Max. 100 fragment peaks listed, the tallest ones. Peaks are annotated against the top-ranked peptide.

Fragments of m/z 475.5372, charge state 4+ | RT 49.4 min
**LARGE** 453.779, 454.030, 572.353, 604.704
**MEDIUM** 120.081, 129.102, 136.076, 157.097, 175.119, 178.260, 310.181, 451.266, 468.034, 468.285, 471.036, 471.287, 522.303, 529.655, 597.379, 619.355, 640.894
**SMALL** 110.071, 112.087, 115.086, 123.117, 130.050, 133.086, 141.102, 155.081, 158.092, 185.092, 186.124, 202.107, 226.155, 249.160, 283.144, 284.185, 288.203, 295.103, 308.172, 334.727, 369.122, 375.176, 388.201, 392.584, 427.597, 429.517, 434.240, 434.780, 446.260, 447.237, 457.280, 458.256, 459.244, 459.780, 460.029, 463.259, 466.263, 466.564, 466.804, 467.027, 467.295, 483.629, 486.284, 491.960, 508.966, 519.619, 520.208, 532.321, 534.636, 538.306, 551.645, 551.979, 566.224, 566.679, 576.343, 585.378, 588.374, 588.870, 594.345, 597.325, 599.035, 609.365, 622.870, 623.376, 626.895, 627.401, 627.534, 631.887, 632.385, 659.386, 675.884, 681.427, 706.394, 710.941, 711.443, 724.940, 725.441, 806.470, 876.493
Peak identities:
572.35	y15 3+
604.70	y16 3+
454.03	y16 4+ 13C
453.78	y16 4+
529.66	y14 3+
136.08	Imm-Y
451.27	y3
522.30	y4
640.89	b12 2+
619.36	y5
157.10	b3 2+
597.38	b11 2+
310.18	y5 2+
175.12	y1
471.29	precursor-H2O 4+ 13C
471.04	precursor-H2O 4+
185.09	b2
632.39	b12-NH3 2+
725.44	b14 2+ 13C
724.94	b14 2+
288.20	y2
659.39	y12 2+
631.89	b12-H2O 2+
427.60	b12 3+
588.87	b11-NH3 2+
491.96	y13 3+
532.32	b10-NH3 2+
706.39	y6
588.37	b11-H2O 2+
806.47	b15 2+
429.52	y15 4+
483.63	b14 3+
876.49	y8
112.09	Imm-R-NH3
158.09	y1-NH3
434.24	y3-NH3
226.16	int(PK)
Match: SPKLRTLARGLSPAYLR, probability 99%
Formula: C85H147N27O22 | Mass error: -0.9 ppm | Cleavages seen: 12 of 16 | Species: Homo sapiens | Neutral mass: 1898.120 Da | Residues whose order the peaks leave open: T6-R9, G10-L11

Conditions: Sample origin: Homo sapiens. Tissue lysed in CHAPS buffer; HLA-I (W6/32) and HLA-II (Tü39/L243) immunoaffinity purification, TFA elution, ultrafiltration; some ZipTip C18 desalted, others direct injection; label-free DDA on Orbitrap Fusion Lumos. Experimental condition: material: brain tumor tissue; clinical group: medulloblastoma; extract: HLA class II immunoprecipitation (Tü39 and L243). Data were acquired on peptides that had not been treated with a protease. The mass spectrometer used was Orbitrap Fusion Lumos, with HCD as the fragmentation method.